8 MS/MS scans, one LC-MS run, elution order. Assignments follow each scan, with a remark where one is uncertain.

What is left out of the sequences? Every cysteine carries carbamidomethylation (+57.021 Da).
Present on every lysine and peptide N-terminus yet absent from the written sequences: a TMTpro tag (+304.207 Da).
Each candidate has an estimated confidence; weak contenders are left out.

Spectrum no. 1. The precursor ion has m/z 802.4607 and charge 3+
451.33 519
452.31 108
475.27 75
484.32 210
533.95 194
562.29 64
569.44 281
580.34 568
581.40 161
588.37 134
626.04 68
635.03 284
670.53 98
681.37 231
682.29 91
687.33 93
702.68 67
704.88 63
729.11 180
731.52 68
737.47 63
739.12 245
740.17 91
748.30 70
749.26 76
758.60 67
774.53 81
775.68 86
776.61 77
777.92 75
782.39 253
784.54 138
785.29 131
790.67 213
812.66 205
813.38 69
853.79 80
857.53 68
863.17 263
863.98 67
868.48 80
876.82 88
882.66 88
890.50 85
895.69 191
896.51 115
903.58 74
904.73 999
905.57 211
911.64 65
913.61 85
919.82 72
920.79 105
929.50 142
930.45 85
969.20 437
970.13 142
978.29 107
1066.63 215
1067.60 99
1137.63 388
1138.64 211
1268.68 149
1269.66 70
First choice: FTIAMVVAPELFTTEK (confidence 99%)
Matched peaks:
451.33 519 y1
452.31 108 unknown
475.27 75 unknown
484.32 210 unknown
533.95 194 unknown
562.29 64 y2-H2O
569.44 281 b8++
580.34 568 y2
581.40 161 y2 isotope
588.37 134 unknown
626.04 68 unknown
635.03 284 y8++
670.53 98 y9++
681.37 231 y3
682.29 91 y3 isotope
687.33 93 unknown
702.68 67 unknown
704.88 63 unknown
729.11 180 unknown
731.52 68 unknown
737.47 63 b4
739.12 245 b11++
740.17 91 unknown
748.30 70 unknown
749.26 76 unknown
758.60 67 unknown
774.53 81 unknown
775.68 86 unknown
776.61 77 unknown
777.92 75 unknown
782.39 253 y4
784.54 138 unknown
785.29 131 unknown
790.67 213 unknown
812.66 205 b12++
813.38 69 unknown
853.79 80 unknown
857.53 68 unknown
863.17 263 b13++
863.98 67 unknown
868.48 80 b5
876.82 88 unknown
882.66 88 unknown
890.50 85 unknown
895.69 191 unknown
896.51 115 unknown
903.58 74 unknown
904.73 999 b14-H2O++
905.57 211 unknown
911.64 65 unknown
913.61 85 b14++
919.82 72 unknown
920.79 105 unknown
929.50 142 y5
930.45 85 y5 isotope
969.20 437 b15-H2O++
970.13 142 unknown
978.29 107 b15++
1066.63 215 b7
1067.60 99 b7 isotope
1137.63 388 b8
1138.64 211 b8 isotope
1268.68 149 y8
1269.66 70 y8 isotope

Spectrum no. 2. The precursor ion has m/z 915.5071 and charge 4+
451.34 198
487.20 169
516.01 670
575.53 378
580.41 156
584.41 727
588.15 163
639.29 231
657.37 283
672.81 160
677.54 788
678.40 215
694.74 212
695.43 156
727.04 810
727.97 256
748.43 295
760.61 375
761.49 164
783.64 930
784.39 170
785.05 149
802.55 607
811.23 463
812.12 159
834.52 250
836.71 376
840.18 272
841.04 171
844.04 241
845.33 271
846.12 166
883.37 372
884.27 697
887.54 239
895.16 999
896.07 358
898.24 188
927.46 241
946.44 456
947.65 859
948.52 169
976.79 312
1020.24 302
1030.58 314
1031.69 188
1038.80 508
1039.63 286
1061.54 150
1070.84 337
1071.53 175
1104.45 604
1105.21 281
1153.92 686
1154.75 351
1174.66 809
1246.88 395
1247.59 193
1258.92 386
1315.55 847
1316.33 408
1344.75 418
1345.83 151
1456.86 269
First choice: GQEVDLPISYLTSVSSLIVWHPANPAEK (confidence 99%)
Matched peaks:
451.34 198 y1
487.20 169 unknown
516.01 670 y7++
575.53 378 unknown
580.41 156 y2
584.41 727 y8++
588.15 163 unknown
639.29 231 unknown
657.37 283 unknown
672.81 160 unknown
677.54 788 y9++
678.40 215 unknown
694.74 212 unknown
695.43 156 unknown
727.04 810 y10++
727.97 256 unknown
748.43 295 y4
760.61 375 unknown
761.49 164 unknown
783.64 930 y11++
784.39 170 unknown
785.05 149 unknown
802.55 607 unknown
811.23 463 unknown
812.12 159 unknown
834.52 250 unknown
836.71 376 unknown
840.18 272 y12++
841.04 171 unknown
844.04 241 unknown
845.33 271 unknown
846.12 166 unknown
883.37 372 unknown
884.27 697 unknown
887.54 239 unknown
895.16 999 b14-H2O++
896.07 358 unknown
898.24 188 unknown
927.46 241 y14++
946.44 456 b6
947.65 859 b15++
948.52 169 unknown
976.79 312 y15++
1020.24 302 y16++
1030.58 314 y7
1031.69 188 y7 isotope
1038.80 508 b17-H2O++
1039.63 286 unknown
1061.54 150 y17-H2O++
1070.84 337 y17++
1071.53 175 unknown
1104.45 604 b18++
1105.21 281 unknown
1153.92 686 b19++
1154.75 351 unknown
1174.66 809 unknown
1246.88 395 b20++
1247.59 193 unknown
1258.92 386 unknown
1315.55 847 b21++
1316.33 408 unknown
1344.75 418 unknown
1345.83 151 unknown
1456.86 269 unknown

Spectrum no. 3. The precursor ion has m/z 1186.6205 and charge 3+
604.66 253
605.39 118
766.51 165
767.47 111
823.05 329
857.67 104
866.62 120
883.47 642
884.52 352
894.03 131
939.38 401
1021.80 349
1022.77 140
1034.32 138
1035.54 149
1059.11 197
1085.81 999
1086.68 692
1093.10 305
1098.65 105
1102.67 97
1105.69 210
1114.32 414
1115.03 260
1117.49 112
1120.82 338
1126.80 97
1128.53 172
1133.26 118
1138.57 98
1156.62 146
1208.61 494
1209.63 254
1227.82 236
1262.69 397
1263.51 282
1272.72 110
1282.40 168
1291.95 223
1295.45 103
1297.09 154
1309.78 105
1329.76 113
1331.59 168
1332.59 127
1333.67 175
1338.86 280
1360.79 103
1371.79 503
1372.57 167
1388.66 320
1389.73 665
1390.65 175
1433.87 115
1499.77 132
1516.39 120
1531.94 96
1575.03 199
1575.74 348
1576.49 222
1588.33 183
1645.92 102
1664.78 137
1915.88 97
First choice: HNPGGPSSAVPLLLSYFQGPEAGPVHLFTTY (confidence 90%)
Matched peaks:
604.66 253 unknown
605.39 118 unknown
766.51 165 b13++
767.47 111 unknown
823.05 329 b14++
857.67 104 b15-H2O++
866.62 120 b15++
883.47 642 unknown
884.52 352 unknown
894.03 131 unknown
939.38 401 unknown
1021.80 349 b17++
1022.77 140 unknown
1034.32 138 y9
1035.54 149 unknown
1059.11 197 b28+++
1085.81 999 b18++
1086.68 692 unknown
1093.10 305 unknown
1098.65 105 unknown
1102.67 97 unknown
1105.69 210 y10
1114.32 414 b19++
1115.03 260 unknown
1117.49 112 unknown
1120.82 338 unknown
1126.80 97 unknown
1128.53 172 unknown
1133.26 118 unknown
1138.57 98 unknown
1156.62 146 unknown
1208.61 494 b10
1209.63 254 b10 isotope
1227.82 236 unknown
1262.69 397 b22++
1263.51 282 unknown
1272.72 110 unknown
1282.40 168 b23-H2O++
1291.95 223 unknown
1295.45 103 unknown
1297.09 154 unknown
1309.78 105 unknown
1329.76 113 unknown
1331.59 168 y12
1332.59 127 y12 isotope
1333.67 175 unknown
1338.86 280 y25-H2O++
1360.79 103 unknown
1371.79 503 unknown
1372.57 167 unknown
1388.66 320 y13
1389.73 665 b25++
1390.65 175 unknown
1433.87 115 unknown
1499.77 132 y14-NH3
1516.39 120 unknown
1531.94 96 b13
1575.03 199 unknown
1575.74 348 unknown
1576.49 222 unknown
1588.33 183 b28++
1645.92 102 unknown
1664.78 137 unknown
1915.88 97 unknown

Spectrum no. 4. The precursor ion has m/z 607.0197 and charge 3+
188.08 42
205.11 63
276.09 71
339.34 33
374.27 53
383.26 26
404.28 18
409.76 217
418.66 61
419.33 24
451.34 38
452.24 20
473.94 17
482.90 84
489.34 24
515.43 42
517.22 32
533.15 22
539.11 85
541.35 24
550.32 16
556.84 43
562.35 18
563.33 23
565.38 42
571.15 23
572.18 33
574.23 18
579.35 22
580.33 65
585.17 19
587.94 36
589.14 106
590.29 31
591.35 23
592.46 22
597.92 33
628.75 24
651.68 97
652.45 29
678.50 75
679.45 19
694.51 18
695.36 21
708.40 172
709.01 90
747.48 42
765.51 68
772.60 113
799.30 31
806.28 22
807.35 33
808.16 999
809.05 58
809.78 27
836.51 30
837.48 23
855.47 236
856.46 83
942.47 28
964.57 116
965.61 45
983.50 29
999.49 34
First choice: FLLSAQPLQLQAW (confidence 99%)
Matched peaks:
188.08 42 unknown
205.11 63 y1
276.09 71 y2
339.34 33 unknown
374.27 53 unknown
383.26 26 unknown
404.28 18 unknown
409.76 217 unknown
418.66 61 unknown
419.33 24 unknown
451.34 38 unknown
452.24 20 unknown
473.94 17 unknown
482.90 84 b6++
489.34 24 unknown
515.43 42 unknown
517.22 32 y4
533.15 22 unknown
539.11 85 unknown
541.35 24 unknown
550.32 16 unknown
556.84 43 unknown
562.35 18 unknown
563.33 23 unknown
565.38 42 b2
571.15 23 unknown
572.18 33 unknown
574.23 18 unknown
579.35 22 unknown
580.33 65 unknown
585.17 19 unknown
587.94 36 b8++
589.14 106 unknown
590.29 31 unknown
591.35 23 unknown
592.46 22 unknown
597.92 33 unknown
628.75 24 unknown
651.68 97 b9++
652.45 29 unknown
678.50 75 b3
679.45 19 b3 isotope
694.51 18 unknown
695.36 21 unknown
708.40 172 b10++
709.01 90 unknown
747.48 42 b4-H2O
765.51 68 b4
772.60 113 b11++
799.30 31 unknown
806.28 22 unknown
807.35 33 unknown
808.16 999 b12++
809.05 58 unknown
809.78 27 unknown
836.51 30 b5
837.48 23 unknown
855.47 236 y7
856.46 83 y7 isotope
942.47 28 unknown
964.57 116 b6
965.61 45 b6 isotope
983.50 29 y8
999.49 34 unknown

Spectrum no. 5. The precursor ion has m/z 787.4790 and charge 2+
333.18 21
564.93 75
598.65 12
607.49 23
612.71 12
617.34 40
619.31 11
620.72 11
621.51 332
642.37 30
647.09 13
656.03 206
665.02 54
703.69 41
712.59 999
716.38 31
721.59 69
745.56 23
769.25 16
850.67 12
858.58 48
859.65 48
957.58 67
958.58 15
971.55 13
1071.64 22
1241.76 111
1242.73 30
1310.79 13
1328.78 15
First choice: VLDLIVNGISIN (confidence 90%)
Matched peaks:
333.18 21 y3
564.93 75 unknown
598.65 12 unknown
607.49 23 unknown
612.71 12 unknown
617.34 40 y6
619.31 11 unknown
620.72 11 unknown
621.51 332 unknown
642.37 30 unknown
647.09 13 unknown
656.03 206 unknown
665.02 54 unknown
703.69 41 unknown
712.59 999 unknown
716.38 31 y7
721.59 69 unknown
745.56 23 b4
769.25 16 unknown
850.67 12 unknown
858.58 48 b5
859.65 48 unknown
957.58 67 b6
958.58 15 b6 isotope
971.55 13 unknown
1071.64 22 b7
1241.76 111 b9
1242.73 30 b9 isotope
1310.79 13 b10-H2O
1328.78 15 b10

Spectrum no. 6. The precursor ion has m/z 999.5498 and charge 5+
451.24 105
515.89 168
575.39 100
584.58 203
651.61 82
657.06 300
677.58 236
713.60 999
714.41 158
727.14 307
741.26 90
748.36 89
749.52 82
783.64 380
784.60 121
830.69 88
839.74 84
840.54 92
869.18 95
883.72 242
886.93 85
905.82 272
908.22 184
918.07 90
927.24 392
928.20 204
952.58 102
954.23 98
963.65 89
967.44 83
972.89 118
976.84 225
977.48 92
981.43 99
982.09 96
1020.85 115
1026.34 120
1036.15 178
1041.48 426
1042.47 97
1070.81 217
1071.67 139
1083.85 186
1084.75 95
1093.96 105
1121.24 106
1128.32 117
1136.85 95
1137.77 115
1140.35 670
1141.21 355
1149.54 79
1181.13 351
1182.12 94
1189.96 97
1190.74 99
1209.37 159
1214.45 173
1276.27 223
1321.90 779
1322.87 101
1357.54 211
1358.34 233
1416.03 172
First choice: DKAEFILPN(+0.98)GQEVDLPISYLTSVSSLIVWHPANPAEK via the M+2 peak (confidence 85%)
Matched peaks:
451.24 105 y1
515.89 168 y7++
575.39 100 unknown
584.58 203 y8++
651.61 82 unknown
657.06 300 b6++
677.58 236 y9++
713.60 999 b7++
714.41 158 unknown
727.14 307 y10++
741.26 90 unknown
748.36 89 y4
749.52 82 unknown
783.64 380 y11++
784.60 121 unknown
830.69 88 unknown
839.74 84 unknown
840.54 92 unknown
869.18 95 unknown
883.72 242 y13++
886.93 85 unknown
905.82 272 unknown
908.22 184 unknown
918.07 90 unknown
927.24 392 y14++
928.20 204 unknown
952.58 102 unknown
954.23 98 unknown
963.65 89 unknown
967.44 83 unknown
972.89 118 unknown
976.84 225 b12++ or y15++
977.48 92 unknown
981.43 99 y24+++
982.09 96 unknown
1020.85 115 unknown
1026.34 120 b13++
1036.15 178 unknown
1041.48 426 unknown
1042.47 97 unknown
1070.81 217 y17++
1071.67 139 unknown
1083.85 186 b14++
1084.75 95 unknown
1093.96 105 unknown
1121.24 106 unknown
1128.32 117 unknown
1136.85 95 unknown
1137.77 115 unknown
1140.35 670 b15++
1141.21 355 unknown
1149.54 79 y8-H2O
1181.13 351 unknown
1182.12 94 unknown
1189.96 97 y30+++
1190.74 99 unknown
1209.37 159 unknown
1214.45 173 unknown
1276.27 223 unknown
1321.90 779 unknown
1322.87 101 unknown
1357.54 211 y22++
1358.34 233 unknown
1416.03 172 unknown

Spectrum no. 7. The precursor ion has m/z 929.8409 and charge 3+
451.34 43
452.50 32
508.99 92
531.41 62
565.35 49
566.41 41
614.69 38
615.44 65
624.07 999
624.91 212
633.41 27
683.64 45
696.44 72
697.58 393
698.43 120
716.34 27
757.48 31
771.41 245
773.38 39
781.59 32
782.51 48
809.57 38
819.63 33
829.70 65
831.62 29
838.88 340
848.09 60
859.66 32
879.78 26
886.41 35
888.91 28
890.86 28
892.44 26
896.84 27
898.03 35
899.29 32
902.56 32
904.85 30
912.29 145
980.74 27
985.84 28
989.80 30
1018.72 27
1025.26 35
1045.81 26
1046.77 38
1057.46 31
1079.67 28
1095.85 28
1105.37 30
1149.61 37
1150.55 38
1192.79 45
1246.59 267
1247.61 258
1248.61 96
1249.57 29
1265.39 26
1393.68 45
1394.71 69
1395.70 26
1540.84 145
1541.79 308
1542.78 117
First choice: ILPQFLDDFFPPQ(+0.98)DIMNK (confidence 60%) / ILPQ(+0.98)FLDDFFPPQDIMNK (confidence 30%)
Too few site-determining ions to place the modification firmly.
Matched peaks (top candidate):
451.34 43 y1
452.50 32 unknown
508.99 92 b6++
531.41 62 b2
565.35 49 y2
566.41 41 unknown
614.69 38 unknown
615.44 65 unknown
624.07 999 b8++ or y8++
624.91 212 unknown
633.41 27 unknown
683.64 45 unknown
696.44 72 y3
697.58 393 b9++
698.43 120 unknown
716.34 27 unknown
757.48 31 unknown
771.41 245 y10++ or b10++
773.38 39 unknown
781.59 32 unknown
782.51 48 unknown
809.57 38 y4
819.63 33 unknown
829.70 65 unknown
831.62 29 unknown
838.88 340 unknown
848.09 60 unknown
859.66 32 unknown
879.78 26 unknown
886.41 35 unknown
888.91 28 unknown
890.86 28 unknown
892.44 26 unknown
896.84 27 unknown
898.03 35 unknown
899.29 32 unknown
902.56 32 unknown
904.85 30 unknown
912.29 145 unknown
980.74 27 unknown
985.84 28 unknown
989.80 30 unknown
1018.72 27 unknown
1025.26 35 unknown
1045.81 26 unknown
1046.77 38 unknown
1057.46 31 unknown
1079.67 28 unknown
1095.85 28 unknown
1105.37 30 unknown
1149.61 37 unknown
1150.55 38 y7
1192.79 45 unknown
1246.59 267 b8
1247.61 258 y8
1248.61 96 y8 isotope
1249.57 29 unknown
1265.39 26 unknown
1393.68 45 b9
1394.71 69 y9
1395.70 26 y9 isotope
1540.84 145 b10
1541.79 308 y10
1542.78 117 y10 isotope

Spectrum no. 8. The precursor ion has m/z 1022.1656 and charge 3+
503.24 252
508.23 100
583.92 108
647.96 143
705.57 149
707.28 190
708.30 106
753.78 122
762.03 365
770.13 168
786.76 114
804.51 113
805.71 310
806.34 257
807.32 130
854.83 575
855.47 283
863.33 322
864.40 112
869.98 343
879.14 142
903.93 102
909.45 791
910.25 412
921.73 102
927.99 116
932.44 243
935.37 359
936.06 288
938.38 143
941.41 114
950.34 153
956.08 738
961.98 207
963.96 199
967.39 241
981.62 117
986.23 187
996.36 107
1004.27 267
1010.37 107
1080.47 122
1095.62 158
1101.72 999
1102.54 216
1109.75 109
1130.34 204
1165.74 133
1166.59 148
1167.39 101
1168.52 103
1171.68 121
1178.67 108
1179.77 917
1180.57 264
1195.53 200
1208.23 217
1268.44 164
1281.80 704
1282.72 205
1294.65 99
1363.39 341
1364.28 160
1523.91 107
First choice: AFMEALQAGADISM(+15.99)IGQFGVGFYSAY (confidence 90%)
Matched peaks:
503.24 252 y4
508.23 100 unknown
583.92 108 unknown
647.96 143 unknown
705.57 149 unknown
707.28 190 y6
708.30 106 y6 isotope
753.78 122 unknown
762.03 365 b12++
770.13 168 unknown
786.76 114 unknown
804.51 113 unknown
805.71 310 b13++
806.34 257 y7
807.32 130 y7 isotope
854.83 575 unknown
855.47 283 unknown
863.33 322 y8
864.40 112 y8 isotope
869.98 343 b14-H2O++
879.14 142 b14++
903.93 102 unknown
909.45 791 unknown
910.25 412 unknown
921.73 102 unknown
927.99 116 unknown
932.44 243 unknown
935.37 359 b15++
936.06 288 unknown
938.38 143 unknown
941.41 114 unknown
950.34 153 unknown
956.08 738 unknown
961.98 207 unknown
963.96 199 b16++
967.39 241 b6
981.62 117 unknown
986.23 187 unknown
996.36 107 unknown
1004.27 267 unknown
1010.37 107 y9
1080.47 122 unknown
1095.62 158 b7
1101.72 999 b18++
1102.54 216 unknown
1109.75 109 unknown
1130.34 204 b19++
1165.74 133 unknown
1166.59 148 b8
1167.39 101 b8 isotope
1168.52 103 unknown
1171.68 121 unknown
1178.67 108 unknown
1179.77 917 b20++
1180.57 264 unknown
1195.53 200 y11
1208.23 217 b21++
1268.44 164 unknown
1281.80 704 b22++
1282.72 205 unknown
1294.65 99 b10
1363.39 341 b23++
1364.28 160 unknown
1523.91 107 unknown

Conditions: Sample species: Homo sapiens. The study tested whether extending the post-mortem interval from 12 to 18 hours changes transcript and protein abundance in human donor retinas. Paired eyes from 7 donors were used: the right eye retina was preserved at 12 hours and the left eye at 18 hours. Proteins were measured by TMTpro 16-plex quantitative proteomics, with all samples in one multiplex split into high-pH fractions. Sample details: material: retina (macular punch inferior to fovea); mixed in multiplex: post-mortem interval 12 h and 18 h, 7 donors; fraction: high pH fraction 35% acetonitrile. Cleaved with trypsin. Tandem mass spectra were obtained on Orbitrap Eclipse by means of CID fragmentation. Fragment m/z values are accurate only to about 0.5.